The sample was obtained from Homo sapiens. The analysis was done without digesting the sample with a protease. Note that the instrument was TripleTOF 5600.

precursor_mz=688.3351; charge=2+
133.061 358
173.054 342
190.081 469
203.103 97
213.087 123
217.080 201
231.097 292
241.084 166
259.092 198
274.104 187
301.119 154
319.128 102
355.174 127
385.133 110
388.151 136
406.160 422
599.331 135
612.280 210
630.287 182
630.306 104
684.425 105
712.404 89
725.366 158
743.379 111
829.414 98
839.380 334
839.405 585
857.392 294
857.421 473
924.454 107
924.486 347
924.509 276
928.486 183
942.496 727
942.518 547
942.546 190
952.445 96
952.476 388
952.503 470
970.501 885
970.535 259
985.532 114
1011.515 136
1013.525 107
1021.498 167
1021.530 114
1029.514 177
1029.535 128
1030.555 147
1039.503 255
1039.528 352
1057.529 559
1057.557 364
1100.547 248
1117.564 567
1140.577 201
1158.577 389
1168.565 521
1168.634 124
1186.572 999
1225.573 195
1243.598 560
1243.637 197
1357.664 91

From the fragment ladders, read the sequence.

The precursor appears at m/z 688.3351 with charge 2+; its neutral mass is 1374.656 Da.

Reading from the C-terminal end, the y series starts at water plus a proton (19.018):
y1 133.061: +114.043 = N
y2 190.081: +57.020 = G
y3 319.128: +129.047 = E
y4 406.160: +87.032 = S
y ion 1117.564: +711.404 = a gap that this step does not resolve
From the final y ion to the whole peptide (MH+): 258.10 = a gap consistent with E + E

b series, N-terminal end first, starting from the mass of a proton (1.007):
b2 259.092: +258.085 = a gap consistent with E + E
b ion 630.287: +371.195 = a gap that this step does not resolve
b ion 743.379: +113.092 = L/I
b ion 857.421: +114.042 = N
b ion 970.501: +113.080 = L/I
b ion 1057.529: +87.028 = S
b ion 1186.572: +129.043 = E
b ion 1243.598: +57.026 = G
Step from the last b ion to MH+ less water: 114.05 = N

Partial sequence: [gap 258.085][gap 371.195]LNLSEGN. Each L may be isoleucine.

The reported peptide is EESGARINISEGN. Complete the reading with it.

258.085 Da is EE, whose residues add up to 258.085.
371.195 Da is SGAR, whose residues add up to 371.192.
Peptide mass: 1374.638 Da (calculated).

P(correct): 90%
Peaks accounted for:
1186.572	b11+
970.501	b9+
839.405	b8-H2O+
1117.564	y11+
1243.598	b12+
1057.529	b10+
1168.565	b11-H2O+
857.421	b8+
190.081	y2+
406.160	y4+
1158.577	a11+
952.476	b9-H2O+
133.061	y1+
1039.528	b10-H2O+
173.054	y2-NH3+
231.097	a2+
1100.547	y11-NH3+
612.280	b6-H2O+
259.092	b2+
1225.573	b12-H2O+
274.104	internal-ESG
630.287	b6+
241.084	b2-H2O+
725.366	b7-H2O+
301.119	y3-H2O+
388.151	y4-H2O+
1029.535	a10+
743.379	b7+
385.133	b4-H2O+
319.128	y3+
829.414	a8+